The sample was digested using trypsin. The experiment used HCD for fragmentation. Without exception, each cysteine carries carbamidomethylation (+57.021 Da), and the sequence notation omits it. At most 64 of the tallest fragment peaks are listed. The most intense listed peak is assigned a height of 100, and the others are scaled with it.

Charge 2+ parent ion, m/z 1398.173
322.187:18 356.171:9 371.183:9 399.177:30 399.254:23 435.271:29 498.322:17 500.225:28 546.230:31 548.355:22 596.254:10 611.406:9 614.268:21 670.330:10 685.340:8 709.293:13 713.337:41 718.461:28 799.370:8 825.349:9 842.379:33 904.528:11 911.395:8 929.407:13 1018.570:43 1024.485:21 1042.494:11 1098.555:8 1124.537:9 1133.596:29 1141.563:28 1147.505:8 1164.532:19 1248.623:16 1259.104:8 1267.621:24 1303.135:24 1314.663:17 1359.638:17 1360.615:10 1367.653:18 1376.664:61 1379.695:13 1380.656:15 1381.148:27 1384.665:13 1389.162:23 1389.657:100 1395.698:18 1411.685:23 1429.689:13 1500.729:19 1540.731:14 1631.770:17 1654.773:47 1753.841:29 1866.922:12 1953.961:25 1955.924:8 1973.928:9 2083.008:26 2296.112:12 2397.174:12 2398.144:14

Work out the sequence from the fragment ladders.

Precursor (2+) at m/z 1398.173: neutral mass 2794.331 Da.

The y series is read from the C-terminus and starts from water plus a proton (19.018):
y2 322.187: +303.169 = a mass that would fit F + R
y3 435.271: +113.084 = L/I
y4 548.355: +113.084 = L/I
y6 718.461: +170.106 = a mass that would fit A + V, or G + L/I
y 904.528: +186.067 = a mass that would fit W, or A + D, or E + G
y 1018.570: +114.042 = N
y 1133.596: +115.026 = D
y 1248.623: +115.027 = D
y 1411.685: +163.062 = Y
y 1540.731: +129.046 = E
y 1654.773: +114.042 = N
y 1753.841: +99.068 = V
y 1866.922: +113.081 = L/I
y 1953.961: +87.039 = S
y 2083.008: +129.047 = E
y 2296.112: +213.104 = a mass that would fit G + R, or N + V
y 2397.174: +101.062 = T
Last y ion to MH+: 398.16 = an open gap

Series: b; read from: N-terminus; start: a proton (1.007):
b 399.177: +398.170 = an open gap
b 500.225: +101.048 = T
b 614.268: +114.043 = N
b 713.337: +99.069 = V
b 842.379: +129.042 = E
b 929.407: +87.028 = S
b 1042.494: +113.087 = L/I
b 1141.563: +99.069 = V

Together the steps give [398.170 Da]TNVESLVNEYDDN[186.067 Da][170.106 Da]LL[303.169 Da], with each open stretch written as its mass. L = Leu or Ile.

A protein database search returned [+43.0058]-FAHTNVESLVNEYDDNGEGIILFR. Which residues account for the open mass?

[+43.0058]-FAH weighs 398.170, for the gap of 398.170.
GE weighs 186.064, for the gap of 186.067.
GI weighs 170.106, for the gap of 170.106.
FR weighs 303.170, for the gap of 303.169.
Total: 2794.320 Da calculated, 2794.331 Da from the precursor.

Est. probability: 99%
Ion assignments:
precursor-NH3++ 1389.66
y14+ 1654.77
y9+ 1018.57
b6+ 713.34
b7+ 842.38
b3+ 399.18
y10+ 1133.60
y15+ 1753.84
y3+ 435.27
y6+ 718.46
b10+ 1141.56
b4+ 500.23
y18+ 2083.01
y17+ 1953.96
y23++ 1303.14
y22++ 1267.62
precursor-H2O++ 1389.16
y12+ 1411.69
y4+ 548.36
b9-H2O+ 1024.49
b5+ 614.27
y2+ 322.19
y11+ 1248.62
y13+ 1540.73
b8+ 929.41
y21+ 2397.17
y20+ 2296.11
y16+ 1866.92
y8+ 904.53
b9+ 1042.49
b5-H2O+ 596.25
a3+ 371.18
b10-NH3+ 1124.54
b7-NH3+ 825.35
b8-H2O+ 911.40
y22-NH3++ 1259.10
a6+ 685.34